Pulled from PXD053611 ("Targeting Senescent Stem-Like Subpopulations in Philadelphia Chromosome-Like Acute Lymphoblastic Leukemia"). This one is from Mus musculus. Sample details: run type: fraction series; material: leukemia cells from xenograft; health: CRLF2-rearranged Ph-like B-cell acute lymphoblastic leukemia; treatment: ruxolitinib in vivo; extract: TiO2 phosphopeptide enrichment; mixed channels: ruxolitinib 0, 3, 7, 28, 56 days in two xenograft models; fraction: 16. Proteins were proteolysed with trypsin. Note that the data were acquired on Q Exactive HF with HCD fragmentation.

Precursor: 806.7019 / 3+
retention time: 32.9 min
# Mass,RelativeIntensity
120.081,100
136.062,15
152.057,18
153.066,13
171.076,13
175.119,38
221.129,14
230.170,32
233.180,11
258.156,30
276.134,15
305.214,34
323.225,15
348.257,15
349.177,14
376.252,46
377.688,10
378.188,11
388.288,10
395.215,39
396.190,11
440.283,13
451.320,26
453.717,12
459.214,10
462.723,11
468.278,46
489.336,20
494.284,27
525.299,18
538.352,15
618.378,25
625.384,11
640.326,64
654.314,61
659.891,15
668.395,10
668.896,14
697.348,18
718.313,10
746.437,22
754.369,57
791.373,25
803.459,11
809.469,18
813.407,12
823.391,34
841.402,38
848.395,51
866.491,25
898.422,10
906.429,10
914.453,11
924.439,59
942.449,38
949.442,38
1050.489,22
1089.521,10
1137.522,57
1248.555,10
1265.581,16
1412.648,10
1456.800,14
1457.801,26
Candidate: [+304.2071]-YGDGGSTFQSTTGHC[+57.0215]VHM[+15.9949]R
Probability: 99%
Calculated monoisotopic mass: 2417.0813 Da
Backbone bonds with an ion: 11 of 18
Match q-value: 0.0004
Protein: Heterogeneous nuclear ribonucleoprotein H (Hnrnph1, O35737)
Organism: Mus musculus
Stretches of unproven order: Q9-H14, C15-V16, H17-M18
Peak assignments: y1 = 175.119 | y3 = 459.214 | y5 = 718.313 | b1 = 468.278 | b2 = 525.299 | b3 = 640.326 | b4 = 697.348 | b5 = 754.369 | b6 = 841.402 | b7 = 942.449 | b8 = 1089.521 | y2-CH4SO = 258.156 | y2-NH3++ = 153.066 | y3-CH4SO = 395.215 | y4-CH4SO = 494.284 | y5-CH4SO = 654.314 | y6-CH4SO = 791.373 | y7-CH4SO = 848.395 | y8-CH4SO = 949.442 | y9-CH4SO = 1050.489 | y10-CH4SO = 1137.522 | y11-CH4SO = 1265.581 | y12-CH4SO = 1412.648 | b6-H2O = 823.391 | b7-H2O = 924.439 | a1 = 440.283 | a6 = 813.407 | a7 = 914.453 | imm. F = 120.081 | whole tag = 305.214